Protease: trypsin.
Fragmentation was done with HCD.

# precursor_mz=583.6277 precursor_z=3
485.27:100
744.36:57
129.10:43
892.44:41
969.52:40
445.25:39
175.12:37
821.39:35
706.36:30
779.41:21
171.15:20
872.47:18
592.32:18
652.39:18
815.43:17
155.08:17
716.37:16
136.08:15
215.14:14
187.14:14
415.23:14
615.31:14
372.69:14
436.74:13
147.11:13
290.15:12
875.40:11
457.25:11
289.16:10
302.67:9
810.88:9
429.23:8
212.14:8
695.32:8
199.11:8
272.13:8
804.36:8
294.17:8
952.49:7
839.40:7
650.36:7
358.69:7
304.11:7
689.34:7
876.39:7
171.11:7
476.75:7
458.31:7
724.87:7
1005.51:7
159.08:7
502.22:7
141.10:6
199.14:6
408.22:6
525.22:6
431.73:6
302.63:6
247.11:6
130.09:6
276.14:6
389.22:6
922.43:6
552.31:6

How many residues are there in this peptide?
The peptide is 16 residues long.

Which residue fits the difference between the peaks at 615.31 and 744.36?
The separation is 129.05, consistent with glutamate (E) at residue mass 129.04.

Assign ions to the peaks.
{"175.12": "y1", "272.13": "y2-NH3", "289.16": "y2", "372.69": "b7 2+", "429.23": "b8 2+", "445.25": "y4", "457.25": "b4", "592.32": "y5", "615.31": "b6", "689.34": "y6-NH3", "695.32": "y13-H2O 2+", "706.36": "y6", "716.37": "a7", "744.36": "b7", "804.36": "y7-NH3", "821.39": "y7", "875.40": "y8-NH3", "1005.51": "y9"}

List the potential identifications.
RKGDSAEIADNFGVNR (almost certain)

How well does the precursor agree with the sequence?
Theory gives m/z 583.6273; the error is then +0.6 ppm.

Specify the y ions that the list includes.
y1, y2, y4, y5, y6, y7 and y9.